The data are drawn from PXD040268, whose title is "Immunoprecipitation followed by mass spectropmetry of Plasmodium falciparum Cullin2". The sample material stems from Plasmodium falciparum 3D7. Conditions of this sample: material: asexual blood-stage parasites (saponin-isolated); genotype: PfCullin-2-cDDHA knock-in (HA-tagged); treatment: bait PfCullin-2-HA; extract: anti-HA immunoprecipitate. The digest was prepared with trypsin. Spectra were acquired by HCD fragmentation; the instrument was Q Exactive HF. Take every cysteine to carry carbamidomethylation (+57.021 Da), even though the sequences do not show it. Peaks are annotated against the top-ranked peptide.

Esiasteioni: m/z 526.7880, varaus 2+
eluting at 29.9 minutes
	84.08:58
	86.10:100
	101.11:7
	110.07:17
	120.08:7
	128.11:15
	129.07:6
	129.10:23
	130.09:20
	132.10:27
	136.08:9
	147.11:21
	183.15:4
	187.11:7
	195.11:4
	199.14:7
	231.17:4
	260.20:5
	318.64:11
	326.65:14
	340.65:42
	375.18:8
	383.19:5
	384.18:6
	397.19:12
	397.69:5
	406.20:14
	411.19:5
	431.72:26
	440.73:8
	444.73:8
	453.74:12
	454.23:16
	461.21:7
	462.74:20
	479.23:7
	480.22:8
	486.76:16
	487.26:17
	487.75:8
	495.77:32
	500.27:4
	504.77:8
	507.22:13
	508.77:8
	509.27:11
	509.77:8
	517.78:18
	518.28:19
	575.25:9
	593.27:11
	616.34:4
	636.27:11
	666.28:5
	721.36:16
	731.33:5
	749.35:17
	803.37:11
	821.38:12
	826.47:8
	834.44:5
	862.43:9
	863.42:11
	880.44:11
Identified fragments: [(84.08, "immonium K-NH3"), (86.10, "immonium L/I"), (101.11, "immonium K"), (129.10, "y1-H2O"), (130.09, "y1-NH3"), (147.11, "y1"), (260.20, "y2"), (517.78, "precursor-H2O²⁺"), (518.28, "precursor-NH3²⁺")]
Peptide call: QTALVELLK and a calcium ion in place of two protons (+37.947 Da), position not fixed by the fragments
Assignment confidence: 0.15
Alternative assignments: KKYDEEIK (0.10)